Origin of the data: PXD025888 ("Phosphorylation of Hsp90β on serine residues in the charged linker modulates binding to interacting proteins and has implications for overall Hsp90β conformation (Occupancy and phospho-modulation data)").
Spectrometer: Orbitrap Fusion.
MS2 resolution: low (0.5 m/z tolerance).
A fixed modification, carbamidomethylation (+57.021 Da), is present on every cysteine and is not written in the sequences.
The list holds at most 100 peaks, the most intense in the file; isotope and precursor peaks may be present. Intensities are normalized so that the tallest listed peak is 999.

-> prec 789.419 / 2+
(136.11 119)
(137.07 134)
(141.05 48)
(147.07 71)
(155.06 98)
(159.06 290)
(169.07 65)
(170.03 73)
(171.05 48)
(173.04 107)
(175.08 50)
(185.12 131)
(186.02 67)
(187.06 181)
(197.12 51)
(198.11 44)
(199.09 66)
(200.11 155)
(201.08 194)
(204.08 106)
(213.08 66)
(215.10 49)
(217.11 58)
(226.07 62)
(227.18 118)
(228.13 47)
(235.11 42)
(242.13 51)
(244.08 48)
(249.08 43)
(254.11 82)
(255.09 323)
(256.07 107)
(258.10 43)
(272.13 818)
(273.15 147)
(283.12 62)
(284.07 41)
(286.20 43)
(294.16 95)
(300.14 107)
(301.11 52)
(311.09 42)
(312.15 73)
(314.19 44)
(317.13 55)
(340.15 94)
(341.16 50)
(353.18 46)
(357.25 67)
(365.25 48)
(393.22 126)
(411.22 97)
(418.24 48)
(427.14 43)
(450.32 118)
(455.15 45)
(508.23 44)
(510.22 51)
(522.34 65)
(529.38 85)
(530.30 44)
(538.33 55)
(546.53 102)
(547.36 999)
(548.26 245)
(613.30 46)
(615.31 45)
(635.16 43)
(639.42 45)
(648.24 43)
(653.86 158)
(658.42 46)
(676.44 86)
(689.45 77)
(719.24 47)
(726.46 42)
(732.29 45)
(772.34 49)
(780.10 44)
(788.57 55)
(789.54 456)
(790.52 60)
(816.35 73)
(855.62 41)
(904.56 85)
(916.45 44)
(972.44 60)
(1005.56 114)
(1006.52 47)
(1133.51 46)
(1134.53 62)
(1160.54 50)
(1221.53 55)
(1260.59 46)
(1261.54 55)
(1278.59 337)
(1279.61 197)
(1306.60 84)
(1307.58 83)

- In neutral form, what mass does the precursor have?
  A neutral mass of 1576.823 Da follows from (m/z − 1.00728) × 2.

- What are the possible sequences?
  WIGSETDLEPPVVK(+8) (confidence 0.99)

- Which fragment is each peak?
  {"155.06": "y(1)", "254.11": "y(2)", "353.18": "y(3)", "450.32": "y(4)", "547.36": "y(5)", "676.44": "y(6)", "904.56": "y(8)", "1005.56": "y(9)", "1134.53": "y(10)", "1278.59": "y(12)", "300.14": "b(2)", "357.25": "b(3)", "137.07": "y(1)-H2O", "529.38": "y(5)-H2O", "658.42": "y(6)-H2O", "1260.59": "y(12)-H2O", "340.15": "b(3)-NH3", "1306.60": "b(12)-H2O", "272.13": "a(2)", "548.26": "y(5) M+1", "1006.52": "y(9) M+1", "1279.61": "y(12) M+1", "1307.58": "b(12)-H2O M+1"}

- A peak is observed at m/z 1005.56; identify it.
  m/z 1005.56 represents y(9), namely the last 9 residues (TDLEPPVVK), charge 1+.